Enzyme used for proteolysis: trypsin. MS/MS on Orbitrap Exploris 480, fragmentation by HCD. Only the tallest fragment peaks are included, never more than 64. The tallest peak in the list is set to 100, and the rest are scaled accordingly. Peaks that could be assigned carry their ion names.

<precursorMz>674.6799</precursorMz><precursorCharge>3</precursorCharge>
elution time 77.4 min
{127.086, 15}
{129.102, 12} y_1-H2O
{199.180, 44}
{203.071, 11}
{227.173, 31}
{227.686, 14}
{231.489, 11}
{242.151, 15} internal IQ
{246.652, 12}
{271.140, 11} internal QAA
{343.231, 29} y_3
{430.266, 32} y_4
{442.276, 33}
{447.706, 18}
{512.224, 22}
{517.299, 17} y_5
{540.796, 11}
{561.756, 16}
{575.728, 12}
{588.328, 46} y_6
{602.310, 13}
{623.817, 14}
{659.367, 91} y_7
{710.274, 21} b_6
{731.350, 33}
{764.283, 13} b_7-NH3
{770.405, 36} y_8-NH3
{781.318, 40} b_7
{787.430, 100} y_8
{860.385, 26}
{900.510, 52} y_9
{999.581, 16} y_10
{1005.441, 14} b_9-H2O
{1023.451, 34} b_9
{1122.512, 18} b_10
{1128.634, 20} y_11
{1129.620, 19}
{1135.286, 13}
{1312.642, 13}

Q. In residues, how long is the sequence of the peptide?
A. Residues: 19.

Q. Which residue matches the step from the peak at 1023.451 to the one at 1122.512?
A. The two peaks differ by 99.061; this matches valine (V), residue mass 99.068.

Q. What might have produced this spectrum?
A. QMGYTEAIEVIQAASSPVK 0.90

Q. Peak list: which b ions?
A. b6, b7, b9 and b10.

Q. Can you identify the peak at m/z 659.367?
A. m/z 659.367 represents y_7, namely the last 7 residues (AASSPVK), charge 1+.